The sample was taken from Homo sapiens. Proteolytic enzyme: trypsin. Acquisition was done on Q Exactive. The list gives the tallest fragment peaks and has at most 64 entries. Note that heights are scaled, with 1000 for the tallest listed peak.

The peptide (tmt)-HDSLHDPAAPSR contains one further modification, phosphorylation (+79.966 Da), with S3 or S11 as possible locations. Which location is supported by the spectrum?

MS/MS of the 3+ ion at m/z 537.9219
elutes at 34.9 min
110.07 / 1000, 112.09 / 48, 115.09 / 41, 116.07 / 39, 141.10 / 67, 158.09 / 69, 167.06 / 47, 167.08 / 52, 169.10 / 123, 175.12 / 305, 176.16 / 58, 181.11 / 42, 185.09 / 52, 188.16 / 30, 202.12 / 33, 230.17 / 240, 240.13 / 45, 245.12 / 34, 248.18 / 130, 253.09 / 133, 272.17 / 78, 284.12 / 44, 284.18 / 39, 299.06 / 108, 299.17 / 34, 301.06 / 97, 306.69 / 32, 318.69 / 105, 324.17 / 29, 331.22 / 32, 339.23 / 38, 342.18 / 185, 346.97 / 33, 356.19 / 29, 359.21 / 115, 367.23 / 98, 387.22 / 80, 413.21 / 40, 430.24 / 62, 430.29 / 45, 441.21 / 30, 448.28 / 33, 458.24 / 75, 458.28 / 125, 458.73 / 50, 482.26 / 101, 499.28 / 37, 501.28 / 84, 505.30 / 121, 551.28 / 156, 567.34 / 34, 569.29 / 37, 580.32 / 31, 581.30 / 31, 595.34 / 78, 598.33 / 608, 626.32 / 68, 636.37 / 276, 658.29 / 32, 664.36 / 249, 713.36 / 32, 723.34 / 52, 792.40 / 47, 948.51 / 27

Localized to S3: (tmt)-HDS(ph)LHDPAAPSR. The site that agrees with y4 at 430.24, y5 at 501.28 and y6 at 598.33 is S3 and not S11.

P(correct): 0.99
Peak annotations: immonium H = 110.07, y6 = 598.33, y1 = 175.12, b4-H3PO4 = 664.36, tag ion = 230.17, y3-NH3 = 342.18, b3-H3PO4 = 551.28, internal HD = 253.09, internal PA = 169.10, b2 = 482.26, b1 = 367.23, y5 = 501.28, y1-NH3 = 158.09, internal PA-CO = 141.10, y4 = 430.24, internal PS = 185.09, internal PS-H2O = 167.08, b6-H3PO4++ = 458.73, immonium R-NH3 = 112.09, internal PAA = 240.13, internal DPA = 284.12, y4-NH3 = 413.21, a1 = 339.23, y2-NH3 = 245.12, y7 = 713.36, y6-H2O = 580.32, y6-NH3 = 581.30